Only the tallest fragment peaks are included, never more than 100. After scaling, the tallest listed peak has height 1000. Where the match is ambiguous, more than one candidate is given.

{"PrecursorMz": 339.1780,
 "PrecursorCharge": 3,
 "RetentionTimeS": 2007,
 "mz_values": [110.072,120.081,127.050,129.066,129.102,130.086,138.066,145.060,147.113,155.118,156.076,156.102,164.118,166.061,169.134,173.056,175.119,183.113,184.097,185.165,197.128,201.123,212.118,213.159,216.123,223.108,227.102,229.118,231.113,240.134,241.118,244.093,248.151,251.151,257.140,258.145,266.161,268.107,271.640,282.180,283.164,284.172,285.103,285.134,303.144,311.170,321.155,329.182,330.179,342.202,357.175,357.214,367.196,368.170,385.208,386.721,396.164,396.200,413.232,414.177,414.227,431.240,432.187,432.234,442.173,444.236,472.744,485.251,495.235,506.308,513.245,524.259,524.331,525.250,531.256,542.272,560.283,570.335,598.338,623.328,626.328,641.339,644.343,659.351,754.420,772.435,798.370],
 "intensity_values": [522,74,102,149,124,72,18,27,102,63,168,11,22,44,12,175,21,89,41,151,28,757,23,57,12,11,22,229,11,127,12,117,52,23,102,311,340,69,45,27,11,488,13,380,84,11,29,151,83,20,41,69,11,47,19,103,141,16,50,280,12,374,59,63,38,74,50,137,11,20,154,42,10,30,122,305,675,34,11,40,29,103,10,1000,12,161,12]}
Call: AGDLVEFHK
Chance of being right: 99%
Other possibilities: none close
Chemical formula: C46H70N12O14 | Precursor mass error: -1.3 ppm | From protein: Ectonucleotide pyrophosphatase/phosphodiesterase family member 7 (ENPP7, Q6UWV6) | Location: 256-264 | Taxon: Homo sapiens | Observed mass: 1014.512 Da
Peak annotations: 659.351 -> y5, 201.123 -> internal DL-CO, 560.283 -> y4, 110.072 -> imm(H), 284.172 -> y2, 285.134 -> internal FH, 431.240 -> y3, 266.161 -> y2-H2O, 542.272 -> y4-H2O, 414.177 -> internal EFH, 229.118 -> internal DL, 173.056 -> internal GD, 772.435 -> y6, 513.245 -> internal VEFH, 185.165 -> internal LV-CO, 329.182 -> a4, 129.066 -> b2, 396.164 -> internal EFH-H2O, 129.102 -> y1-H2O, 244.093 -> b3, 641.339 -> y5-H2O, 386.721 -> y6 2+, 147.113 -> y1, 257.140 -> internal FH-CO, 330.179 -> y5 2+, 120.081 -> imm(F), 444.236 -> y7 2+, 130.086 -> y1-NH3, 213.159 -> internal LV, 472.744 -> y8 2+, 413.232 -> y3-H2O, 271.640 -> y4-H2O 2+, 357.175 -> b4, 145.060 -> internal GD-CO, 342.202 -> internal LVE, 385.208 -> internal GDLV, 754.420 -> y6-H2O, 216.123 -> y3 2+

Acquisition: Species sampled: Homo sapiens. Cleaved with trypsin. Fragmentation = HCD.